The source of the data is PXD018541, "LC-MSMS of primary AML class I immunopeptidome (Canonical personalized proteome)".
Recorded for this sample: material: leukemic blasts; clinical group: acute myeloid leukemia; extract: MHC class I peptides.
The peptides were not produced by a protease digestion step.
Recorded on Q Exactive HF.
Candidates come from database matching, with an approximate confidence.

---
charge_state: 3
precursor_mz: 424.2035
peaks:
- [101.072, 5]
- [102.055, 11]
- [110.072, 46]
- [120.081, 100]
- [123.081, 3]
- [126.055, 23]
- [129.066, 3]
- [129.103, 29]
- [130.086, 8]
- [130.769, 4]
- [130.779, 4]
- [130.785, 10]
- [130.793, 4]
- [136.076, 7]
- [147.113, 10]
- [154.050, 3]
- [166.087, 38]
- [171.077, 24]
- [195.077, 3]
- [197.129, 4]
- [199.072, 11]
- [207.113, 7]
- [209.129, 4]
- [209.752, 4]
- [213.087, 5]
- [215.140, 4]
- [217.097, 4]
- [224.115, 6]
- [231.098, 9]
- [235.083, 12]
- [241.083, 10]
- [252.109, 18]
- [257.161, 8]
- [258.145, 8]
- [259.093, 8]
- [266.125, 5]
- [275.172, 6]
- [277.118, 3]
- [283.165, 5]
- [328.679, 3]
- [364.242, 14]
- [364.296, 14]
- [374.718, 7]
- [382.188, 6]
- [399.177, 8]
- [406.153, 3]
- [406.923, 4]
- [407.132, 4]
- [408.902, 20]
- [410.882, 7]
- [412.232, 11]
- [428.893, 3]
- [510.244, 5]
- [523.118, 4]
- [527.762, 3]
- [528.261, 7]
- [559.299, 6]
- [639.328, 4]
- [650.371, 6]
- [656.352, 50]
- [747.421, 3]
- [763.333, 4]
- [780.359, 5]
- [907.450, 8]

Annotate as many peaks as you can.
101.072 immonium Q; 102.055 a(1); 110.072 immonium H; 120.081 immonium F; 129.103 y(1)-H2O; 130.086 y(1)-NH3; 147.113 y(1); 199.072 b(2)-H2O; 224.115 internal NH-CO; 252.109 internal NH; 257.161 y(2)-H2O; 258.145 y(2)-NH3; 266.125 internal HQ; 275.172 y(2); 328.679 y(5)^2; 382.188 internal HPF; 399.177 internal FNH; 412.232 y(3); 510.244 internal PFHQ; 527.762 y(8)^2; 559.299 y(4); 639.328 y(5)-NH3; 656.352 y(5); 907.450 y(7)

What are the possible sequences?
ESFNHPFHQK
Certainty: 0.99